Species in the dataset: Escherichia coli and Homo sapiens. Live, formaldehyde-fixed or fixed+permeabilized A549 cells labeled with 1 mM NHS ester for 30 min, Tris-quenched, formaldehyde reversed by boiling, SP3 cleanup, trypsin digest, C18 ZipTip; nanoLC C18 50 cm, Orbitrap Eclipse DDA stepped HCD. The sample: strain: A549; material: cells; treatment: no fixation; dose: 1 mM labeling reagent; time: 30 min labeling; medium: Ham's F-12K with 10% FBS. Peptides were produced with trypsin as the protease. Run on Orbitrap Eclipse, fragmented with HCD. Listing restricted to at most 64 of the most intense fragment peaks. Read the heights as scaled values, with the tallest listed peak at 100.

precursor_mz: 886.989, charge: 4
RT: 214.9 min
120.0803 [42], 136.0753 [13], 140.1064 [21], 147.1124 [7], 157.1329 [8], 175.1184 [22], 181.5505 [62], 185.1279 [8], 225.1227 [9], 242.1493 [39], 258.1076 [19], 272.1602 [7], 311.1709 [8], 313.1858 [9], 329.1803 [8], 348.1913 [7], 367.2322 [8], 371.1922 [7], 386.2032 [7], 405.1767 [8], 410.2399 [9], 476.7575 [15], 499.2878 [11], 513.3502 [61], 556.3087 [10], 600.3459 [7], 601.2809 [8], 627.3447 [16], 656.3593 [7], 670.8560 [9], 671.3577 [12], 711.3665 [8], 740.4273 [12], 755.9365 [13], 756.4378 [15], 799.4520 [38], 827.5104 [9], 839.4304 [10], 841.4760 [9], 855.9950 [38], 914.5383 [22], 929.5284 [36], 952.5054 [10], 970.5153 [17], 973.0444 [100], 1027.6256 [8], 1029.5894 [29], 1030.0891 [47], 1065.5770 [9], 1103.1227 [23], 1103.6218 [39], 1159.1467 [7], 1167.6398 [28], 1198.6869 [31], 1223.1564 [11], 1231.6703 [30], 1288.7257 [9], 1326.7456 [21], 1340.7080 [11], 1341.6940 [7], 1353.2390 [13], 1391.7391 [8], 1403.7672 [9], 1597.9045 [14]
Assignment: LQSVQALTEIQEFISFISK[Propionyl]QGNLSSQVPLKR (fairly confident)
PTMs: propionylation on K19
Formula: C159H262N42O49
Matched intensity: 78%
Organism: Homo sapiens
Measured neutral mass: 3543.927 Da
Order taken from the database: L1-Q2, V4-Q5, G21-N22, S25-V27, P28-K30
Peak labels:
120.0803 [42] = immonium F, 136.0753 [13] = unknown, 140.1064 [21] = unknown, 147.1124 [7] = unknown, 157.1329 [8] = AL-CO internal, 175.1184 [22] = y1, 181.5505 [62] = unknown, 185.1279 [8] = AL internal, 225.1227 [9] = b2-NH3, 242.1493 [39] = b2, 258.1076 [19] = QE internal, 272.1602 [7] = SK[Propionyl] internal, 311.1709 [8] = b3-H2O, 313.1858 [9] = K[Propionyl]Q internal, 329.1803 [8] = b3, 348.1913 [7] = FIS internal, 367.2322 [8] = unknown, 371.1922 [7] = EIQ internal, 386.2032 [7] = SVQA internal, 405.1767 [8] = QEF internal, 410.2399 [9] = b4-H2O, 476.7575 [15] = unknown, 499.2878 [11] = unknown, 513.3502 [61] = y4, 556.3087 [10] = b5, 600.3459 [7] = unknown, 601.2809 [8] = unknown, 627.3447 [16] = b6, 656.3593 [7] = unknown, 670.8560 [9] = unknown, 671.3577 [12] = unknown, 711.3665 [8] = unknown, 740.4273 [12] = b7, 755.9365 [13] = y13++, 756.4378 [15] = y13++ M+1, 799.4520 [38] = y14++, 827.5104 [9] = y7, 839.4304 [10] = unknown, 841.4760 [9] = b8, 855.9950 [38] = y15++, 914.5383 [22] = y8, 929.5284 [36] = y16++, 952.5054 [10] = b9-H2O, 970.5153 [17] = b9, 973.0444 [100] = y17++, 1027.6256 [8] = y9, 1029.5894 [29] = y18++, 1030.0891 [47] = y18++ M+1, 1065.5770 [9] = unknown, 1103.1227 [23] = y19++, 1103.6218 [39] = y19++ M+1, 1159.1467 [7] = unknown, 1167.6398 [28] = y20++, 1198.6869 [31] = y11, 1223.1564 [11] = y21-NH3++, 1231.6703 [30] = y21++, 1288.7257 [9] = unknown, 1326.7456 [21] = y12, 1340.7080 [11] = b12, 1341.6940 [7] = unknown, 1353.2390 [13] = unknown, 1391.7391 [8] = unknown, 1403.7672 [9] = unknown, 1597.9045 [14] = y14